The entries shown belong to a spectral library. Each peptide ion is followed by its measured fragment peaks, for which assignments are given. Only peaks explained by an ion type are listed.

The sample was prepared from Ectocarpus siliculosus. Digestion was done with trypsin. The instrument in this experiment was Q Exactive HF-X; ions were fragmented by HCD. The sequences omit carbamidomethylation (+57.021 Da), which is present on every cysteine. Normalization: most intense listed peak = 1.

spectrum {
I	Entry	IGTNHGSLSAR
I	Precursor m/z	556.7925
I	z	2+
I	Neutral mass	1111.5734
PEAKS
86.097 ... 0.343 [imm. L/I]; 110.072 ... 0.222 [imm. H]; 112.087 ... 0.054 [imm. R-NH3]; 131.082 ... 0.167 [internal GT-CO]; 158.093 ... 0.078 [y1-NH3]; 159.076 ... 0.137 [internal GT]
171.113 ... 0.199 [b2]; 175.119 ... 0.351 [y1]; 244.165 ... 0.068 [a3]; 246.155 ... 0.054 [y2]; 252.109 ... 0.083 [internal NH]; 333.190 ... 0.089 [y3]
364.196 ... 0.493 [y7^2+]; 412.704 ... 0.119 [y8-NH3^2+]; 421.218 ... 0.287 [y8^2+]; 446.273 ... 0.072 [y4]; 462.733 ... 0.152 [y9-H2O^2+]; 463.230 ... 0.163 [y9-NH3^2+]
471.742 ... 0.239 [y9^2+]; 491.249 ... 0.151 [y10-H2O^2+]; 491.740 ... 0.274 [y10-NH3^2+]; 495.265 ... 0.137 [a5]; 500.251 ... 0.855 [y10^2+]; 523.262 ... 0.152 [b5]
533.304 ... 0.159 [y5]; 547.787 ... 0.362 [precursor-H2O^2+]; 548.284 ... 0.666 [precursor-NH3^2+]; 590.326 ... 1.000 [y6]; 727.381 ... 0.394 [y7]; 841.425 ... 0.147 [y8]
942.470 ... 0.056 [y9]
}
Estimated confidence: confident, 99%